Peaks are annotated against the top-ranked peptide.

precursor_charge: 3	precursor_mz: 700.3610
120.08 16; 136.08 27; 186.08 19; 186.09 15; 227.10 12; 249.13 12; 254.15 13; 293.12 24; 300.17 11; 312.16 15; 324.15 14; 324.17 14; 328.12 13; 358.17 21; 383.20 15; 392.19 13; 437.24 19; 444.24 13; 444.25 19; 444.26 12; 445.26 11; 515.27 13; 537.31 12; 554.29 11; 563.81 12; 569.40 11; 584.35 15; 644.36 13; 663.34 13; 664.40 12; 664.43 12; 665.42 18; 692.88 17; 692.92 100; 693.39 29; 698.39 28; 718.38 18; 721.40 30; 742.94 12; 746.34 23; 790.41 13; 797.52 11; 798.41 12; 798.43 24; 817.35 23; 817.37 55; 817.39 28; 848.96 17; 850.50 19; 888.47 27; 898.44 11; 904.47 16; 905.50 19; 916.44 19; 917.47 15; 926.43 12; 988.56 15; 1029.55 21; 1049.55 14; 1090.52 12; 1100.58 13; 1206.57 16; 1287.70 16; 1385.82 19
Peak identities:
444.25 y4
790.41 y7
904.47 y8
1090.52 y9
358.17 b3
584.35 b5
698.39 b6
554.29 y5-H2O
120.08 F immonium
Leading candidate: TQQLLNPVDWNFAQPEAK
Probability: 0.90
PTMs: none
Matched intensity: 13%
Backbone bonds with an ion: 7 of 17
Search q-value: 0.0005
Organism: Homo sapiens
Measured neutral mass: 2098.061 Da
Residues the ladder does not order: T1-Q3, P7-D9, F12-Q14, P15-K18

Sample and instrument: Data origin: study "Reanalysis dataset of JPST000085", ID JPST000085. Sample source (organism): Homo sapiens. Experimental condition: strain: 585A1 induced pluripotent stem cell line; material: cells. Digested with trypsin. Mass spectrometer: TripleTOF 5600.